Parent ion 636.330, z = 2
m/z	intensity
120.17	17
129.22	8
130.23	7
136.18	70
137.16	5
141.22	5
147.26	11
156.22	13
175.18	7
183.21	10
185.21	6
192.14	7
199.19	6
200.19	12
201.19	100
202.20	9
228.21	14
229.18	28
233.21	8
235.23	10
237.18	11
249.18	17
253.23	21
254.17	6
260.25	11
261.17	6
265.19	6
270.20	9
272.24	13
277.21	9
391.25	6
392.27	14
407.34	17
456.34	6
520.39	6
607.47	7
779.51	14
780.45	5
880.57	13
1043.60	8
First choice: DIYTGDSIFIK
ID confidence: very high
Mods: none
Formula: C59H90N12O19
Theoretical neutral mass: 1270.6445 Da
Intensity explained: 59%
Cleavages seen: 8 of 10
Neutral mass: 1270.645 Da
Residues the ladder does not order: D1-I2, G5-D6
Ions assigned:
* 201.19 = a2
* 136.18 = immonium Y
* 229.18 = b2
* 407.34 = y3
* 120.17 = immonium F
* 392.27 = b3
* 779.51 = y7
* 880.57 = y8
* 260.25 = y2
* 147.26 = y1
* 1043.60 = y9
* 129.22 = y1-H2O
* 607.47 = y5
* 520.39 = y4
* 780.45 = y7 isotope

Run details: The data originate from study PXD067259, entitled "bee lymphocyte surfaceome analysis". Source organism: Apis mellifera. Conditions of this sample: material: hemocytes; extract: cell-surface tryptic shaving peptides. The digestion used trypsin. Fragmentation was carried out by HCD, with Orbitrap Exploris 240 as the instrument. Expect fragment mass errors of up to 0.5 m/z.